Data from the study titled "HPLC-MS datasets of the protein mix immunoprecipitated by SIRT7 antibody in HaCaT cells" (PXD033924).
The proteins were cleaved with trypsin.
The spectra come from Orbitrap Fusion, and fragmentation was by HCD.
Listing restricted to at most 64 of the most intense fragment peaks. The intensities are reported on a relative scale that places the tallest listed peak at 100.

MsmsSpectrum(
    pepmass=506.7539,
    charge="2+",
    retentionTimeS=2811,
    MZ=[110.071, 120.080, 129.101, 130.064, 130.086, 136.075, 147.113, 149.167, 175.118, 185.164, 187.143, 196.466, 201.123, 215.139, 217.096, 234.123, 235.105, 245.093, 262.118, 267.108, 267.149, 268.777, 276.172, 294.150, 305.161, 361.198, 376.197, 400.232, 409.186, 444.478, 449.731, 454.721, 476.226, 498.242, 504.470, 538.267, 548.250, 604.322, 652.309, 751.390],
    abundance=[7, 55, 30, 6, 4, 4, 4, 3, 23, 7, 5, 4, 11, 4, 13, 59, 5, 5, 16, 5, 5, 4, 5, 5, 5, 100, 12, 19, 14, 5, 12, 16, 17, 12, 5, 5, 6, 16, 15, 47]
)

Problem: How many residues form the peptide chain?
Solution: It contains 7 residues.

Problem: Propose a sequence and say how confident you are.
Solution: NFFKDWR, firm

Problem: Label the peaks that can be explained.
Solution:
175.118 → y1
361.198 → y2
476.226 → y3
604.322 → y4
751.390 → y5
376.197 → y5²⁺
449.731 → y6²⁺
262.118 → b2
409.186 → b3
652.309 → b5
294.150 → y4-NH3²⁺
245.093 → b2-NH3
234.123 → a2
498.242 → prec-NH3²⁺
276.172 → int(FK)
538.267 → int(FFKD)
120.080 → Imm-F